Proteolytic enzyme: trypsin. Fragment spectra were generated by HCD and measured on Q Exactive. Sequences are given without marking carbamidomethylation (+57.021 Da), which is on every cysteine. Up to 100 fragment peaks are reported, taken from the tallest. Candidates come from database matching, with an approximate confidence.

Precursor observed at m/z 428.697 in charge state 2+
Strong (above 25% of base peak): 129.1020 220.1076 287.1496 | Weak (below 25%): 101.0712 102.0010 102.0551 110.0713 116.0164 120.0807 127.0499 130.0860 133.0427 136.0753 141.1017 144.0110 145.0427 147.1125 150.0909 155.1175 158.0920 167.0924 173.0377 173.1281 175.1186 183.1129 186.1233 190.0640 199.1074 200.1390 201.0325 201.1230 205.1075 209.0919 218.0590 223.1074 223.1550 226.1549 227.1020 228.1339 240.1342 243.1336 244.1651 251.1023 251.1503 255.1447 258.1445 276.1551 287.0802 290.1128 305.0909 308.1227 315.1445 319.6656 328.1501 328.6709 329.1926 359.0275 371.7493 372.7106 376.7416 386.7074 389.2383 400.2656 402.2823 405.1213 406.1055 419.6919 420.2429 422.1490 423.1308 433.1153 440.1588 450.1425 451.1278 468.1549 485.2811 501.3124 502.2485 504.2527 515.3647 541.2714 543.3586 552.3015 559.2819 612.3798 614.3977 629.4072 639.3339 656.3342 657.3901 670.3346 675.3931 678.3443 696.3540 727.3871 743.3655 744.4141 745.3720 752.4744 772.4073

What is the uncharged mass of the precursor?
The expression (m/z − 1.00728) × 2 evaluates to 855.379 Da.

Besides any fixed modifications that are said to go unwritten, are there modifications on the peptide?
No reportable modification.

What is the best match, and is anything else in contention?
CGSYLEK (confidence 0.99)

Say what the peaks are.
102.0551 is imm. E, 129.1020 is y(1)-H2O, 130.0860 is y(1)-NH3, 133.0427 is a(1), 136.0753 is imm. Y, 147.1125 is y(1), 190.0640 is a(2), 218.0590 is b(2), 258.1445 is y(2)-H2O, 276.1551 is y(2), 287.0802 is b(3)-H2O, 290.1128 is int GSY-H2O, 305.0909 is b(3), 308.1227 is int GSY, 389.2383 is y(3), 419.6919 is p-H2O²⁺, 440.1588 is a(4), 450.1425 is b(4)-H2O, 468.1549 is b(4), 552.3015 is y(4), 639.3339 is y(5), 678.3443 is y(6)-H2O, 696.3540 is y(6)

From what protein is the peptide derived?
Dysferlin (DYSF, O75923), residues 1491 to 1497.

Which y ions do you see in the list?
y1, y2, y3, y4, y5 and y6.

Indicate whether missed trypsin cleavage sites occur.
No missed sites.

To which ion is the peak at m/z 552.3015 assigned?
At m/z 552.3015 the ion is y(4), which denotes the last 4 residues (YLEK), charge 1+.